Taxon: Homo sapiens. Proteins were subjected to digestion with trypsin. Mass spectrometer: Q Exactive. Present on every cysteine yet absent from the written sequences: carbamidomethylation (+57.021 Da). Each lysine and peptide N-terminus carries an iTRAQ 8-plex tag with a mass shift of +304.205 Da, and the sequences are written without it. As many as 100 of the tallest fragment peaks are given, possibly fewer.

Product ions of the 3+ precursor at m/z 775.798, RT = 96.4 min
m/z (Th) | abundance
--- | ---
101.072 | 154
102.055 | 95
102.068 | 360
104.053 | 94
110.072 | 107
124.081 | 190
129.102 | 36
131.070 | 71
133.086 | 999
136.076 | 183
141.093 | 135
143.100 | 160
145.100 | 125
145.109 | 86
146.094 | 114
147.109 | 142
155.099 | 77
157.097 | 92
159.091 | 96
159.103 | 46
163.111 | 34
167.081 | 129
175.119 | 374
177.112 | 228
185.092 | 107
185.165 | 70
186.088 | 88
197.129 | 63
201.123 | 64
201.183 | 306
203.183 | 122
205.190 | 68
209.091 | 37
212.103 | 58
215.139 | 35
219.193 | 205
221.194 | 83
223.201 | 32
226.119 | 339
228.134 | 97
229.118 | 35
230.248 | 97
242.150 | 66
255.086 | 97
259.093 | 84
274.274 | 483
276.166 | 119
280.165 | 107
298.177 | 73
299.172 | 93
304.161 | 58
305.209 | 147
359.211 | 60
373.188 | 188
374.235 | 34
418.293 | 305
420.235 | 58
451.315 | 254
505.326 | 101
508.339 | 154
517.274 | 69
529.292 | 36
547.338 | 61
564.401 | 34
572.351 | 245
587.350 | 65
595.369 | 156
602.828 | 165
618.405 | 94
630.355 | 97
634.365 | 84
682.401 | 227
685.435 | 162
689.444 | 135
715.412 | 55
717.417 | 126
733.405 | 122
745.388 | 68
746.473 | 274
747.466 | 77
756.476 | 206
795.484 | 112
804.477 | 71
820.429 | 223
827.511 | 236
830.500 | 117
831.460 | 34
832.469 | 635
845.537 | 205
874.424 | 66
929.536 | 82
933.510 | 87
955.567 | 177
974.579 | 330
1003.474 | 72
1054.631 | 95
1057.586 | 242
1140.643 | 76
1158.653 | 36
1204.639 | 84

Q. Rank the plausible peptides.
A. {"ISLAGVEPSLVQAALGQLVR": 0.99}

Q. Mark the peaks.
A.
immonium Q: 101.072
immonium E: 102.055
y1: 175.119
int(AGV): 228.134
int(LAG): 242.150
int(PSL-H2O): 280.165
int(PSL): 298.177
int(VQA): 299.172
whole tag: 305.209
b1: 418.293
b2: 505.326
y5: 572.351
b3: 618.405
y6: 685.435
b4: 689.444
b5: 746.473
y7: 756.476
y8: 827.511
b6: 845.537
y9: 955.567
b7: 974.579
y10: 1054.631
b9-H2O: 1140.643
b9: 1158.653
Probable second peptide in the scan: IEEGVPQFLVLISSGK [z=3] - y1 451.315, y2 508.339, b2 547.338, y3 595.369, y4 682.401, b4 733.405, y5 795.484, b5 832.469, b7 1057.586, b8 1204.639